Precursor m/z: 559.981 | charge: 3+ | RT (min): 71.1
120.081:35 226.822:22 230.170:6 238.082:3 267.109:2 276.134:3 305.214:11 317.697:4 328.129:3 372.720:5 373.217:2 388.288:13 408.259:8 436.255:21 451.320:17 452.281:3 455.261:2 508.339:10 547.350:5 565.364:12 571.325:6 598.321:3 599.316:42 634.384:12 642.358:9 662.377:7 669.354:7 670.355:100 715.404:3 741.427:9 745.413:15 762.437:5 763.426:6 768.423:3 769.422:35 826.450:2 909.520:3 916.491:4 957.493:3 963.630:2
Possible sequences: {"(+304.21)-MYAVFQS(-18.01)GGK(+304.21)": "strong"}
Chemical formula: C65[13C]14H122N14[15N]4O19S
Calculated monoisotopic mass: 1676.9205 Da
Explained intensity: 81%
Neutral mass: 1676.921 Da
Assignments: Imm-F 120.081, int FQ 276.134, cleaved tag 305.214, y4^2 317.697, y5-H2O^2 372.720, y5-NH3^2 373.217, a1 408.259, b1 436.255, y1 451.320, y6^2 455.261, y2 508.339, y3-H2O 547.350, y3 565.364, a2 571.325, b2 599.316, y4 634.384, a3 642.358, b3 670.355, a4 741.427, y5-NH3 745.413, y5 762.437, b4 769.422, y6 909.520, b5 916.491

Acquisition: The protein sample was treated with trypsin for digestion. Data acquired on Orbitrap Fusion Lumos.